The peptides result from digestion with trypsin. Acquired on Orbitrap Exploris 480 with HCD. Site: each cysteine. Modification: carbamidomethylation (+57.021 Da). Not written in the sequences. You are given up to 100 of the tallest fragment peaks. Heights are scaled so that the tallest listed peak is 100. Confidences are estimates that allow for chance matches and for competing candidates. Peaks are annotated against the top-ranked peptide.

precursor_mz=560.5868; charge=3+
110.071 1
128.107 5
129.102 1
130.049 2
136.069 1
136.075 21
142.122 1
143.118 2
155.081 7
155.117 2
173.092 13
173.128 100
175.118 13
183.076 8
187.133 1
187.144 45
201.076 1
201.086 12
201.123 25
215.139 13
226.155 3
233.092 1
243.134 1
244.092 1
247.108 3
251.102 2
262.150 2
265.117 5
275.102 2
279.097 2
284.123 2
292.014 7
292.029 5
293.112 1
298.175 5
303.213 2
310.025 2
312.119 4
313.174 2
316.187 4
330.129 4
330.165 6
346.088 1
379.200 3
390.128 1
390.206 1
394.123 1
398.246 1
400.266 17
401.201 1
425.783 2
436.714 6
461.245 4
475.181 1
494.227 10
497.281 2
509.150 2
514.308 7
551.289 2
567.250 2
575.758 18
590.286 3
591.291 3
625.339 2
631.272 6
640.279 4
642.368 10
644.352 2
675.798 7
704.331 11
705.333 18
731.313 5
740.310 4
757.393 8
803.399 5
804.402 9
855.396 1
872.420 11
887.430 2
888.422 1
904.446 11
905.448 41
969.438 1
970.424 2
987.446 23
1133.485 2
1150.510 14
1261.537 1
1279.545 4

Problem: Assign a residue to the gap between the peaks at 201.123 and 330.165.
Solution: A gap of 129.042 fits glutamate (E), residue mass 129.043.

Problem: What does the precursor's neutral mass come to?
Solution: 1678.739 Da, calculated as (m/z − 1.00728) × 3.

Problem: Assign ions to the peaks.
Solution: 175.12 y1+ +R, 303.21 y2+ +K, 400.27 y3+ +P, 514.31 y4+ +N, 642.37 y5+ +Q, 757.39 y6+ +D, 379.20 y6++, 872.42 y7+ +D, 436.71 y7++, 987.45 y8+ +D, 494.23 y8++, 1150.51 y9+ +Y, 575.76 y9++, 1279.55 y10+ +E, 640.28 y10++, 675.80 y11++ +A, 201.12 b2+ +SI, 330.17 b3+ +E, 401.20 b4+ +A, 497.28 y4-NH3+, 625.34 y5-NH3+, 313.17 y5-NH3++, 855.40 y7-NH3+, 969.44 y8-H2O+, 970.42 y8-NH3+, 1133.49 y9-NH3+, 567.25 y9-NH3++, 1261.54 y10-H2O+, 631.27 y10-H2O++, 731.31 y12-H2O++, 173.13 a2+, 173.09 int. EA-CO, 183.08 int. EA-H2O, 201.09 int. EA, 226.16 int. PK, 243.13 int. IE, 244.09 int. DQ, 251.10 int. YD-CO, 265.12 int. EY-CO, 275.10 int. EY-H2O, 279.10 int. YD, 293.11 int. EY, 312.12 int. EAE-H2O, 330.13 int. EAE, 346.09 int. DDD, 394.12 int. YDD, 509.15 int. YDDD, 136.08 imm(Y)

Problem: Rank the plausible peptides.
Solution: SIEAEYDDDQNPKR, secure, 99%
Apparently also in the isolation window: TITVNEAQSR/2 at m/z 559.79, with 215.14 b2+, 262.15 y2+, 316.19 b3+, 390.21 y3+, 461.25 y4+, 590.29 y5+, 704.33 y6+, 803.40 y7+, 904.45 y8+